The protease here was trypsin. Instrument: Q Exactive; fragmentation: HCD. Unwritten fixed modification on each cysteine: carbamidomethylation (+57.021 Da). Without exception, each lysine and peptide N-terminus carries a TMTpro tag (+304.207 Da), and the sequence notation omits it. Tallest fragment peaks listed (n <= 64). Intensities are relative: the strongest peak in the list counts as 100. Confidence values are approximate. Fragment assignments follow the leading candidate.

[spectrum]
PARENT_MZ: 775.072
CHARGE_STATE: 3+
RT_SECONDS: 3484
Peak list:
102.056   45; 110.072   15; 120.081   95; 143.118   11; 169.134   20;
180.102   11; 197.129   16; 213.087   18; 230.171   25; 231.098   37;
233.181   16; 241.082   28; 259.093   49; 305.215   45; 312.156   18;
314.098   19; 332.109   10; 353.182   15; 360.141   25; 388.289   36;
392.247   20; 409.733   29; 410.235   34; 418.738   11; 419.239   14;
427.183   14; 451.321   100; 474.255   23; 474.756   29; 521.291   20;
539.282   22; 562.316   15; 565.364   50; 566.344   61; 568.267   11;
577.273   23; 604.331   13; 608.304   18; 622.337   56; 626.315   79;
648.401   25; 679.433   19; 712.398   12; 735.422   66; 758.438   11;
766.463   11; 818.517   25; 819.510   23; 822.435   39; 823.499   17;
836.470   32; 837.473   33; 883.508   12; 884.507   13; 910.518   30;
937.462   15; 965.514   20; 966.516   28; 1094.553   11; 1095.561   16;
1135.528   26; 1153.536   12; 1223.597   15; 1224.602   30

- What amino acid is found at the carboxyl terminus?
  K = lysine.

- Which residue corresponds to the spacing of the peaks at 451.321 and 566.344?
  The residue matching the gap of 115.023 is aspartate (D), residue mass 115.027.

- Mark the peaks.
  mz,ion
451.321,y1
566.344,y2
679.433,y3
766.463,y4
910.518,y6
392.247,b1
539.282,b2
626.315,b3
822.435,b5
937.462,b6
1153.536,b8
562.316,b3-CH4SO
608.304,b3-H2O
758.438,b5-CH4SO
1135.528,b8-H2O
312.156,int(PVD)
314.098,int(DDT-H2O)
332.109,int(DDT)
427.183,int(PVDD)
120.081,immonium F
305.215,intact tag

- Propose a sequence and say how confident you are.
  1. SM[+15.9949]SPVDDTFISGSLDK, probability 0.99

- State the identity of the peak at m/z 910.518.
  The signal at m/z 910.518 corresponds to y6, namely the last 6 residues (SGSLDK), charge 1+.

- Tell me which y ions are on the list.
  y1, y2, y3, y4 and y6.

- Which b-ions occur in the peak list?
  b1, b2, b3, b5, b6 and b8.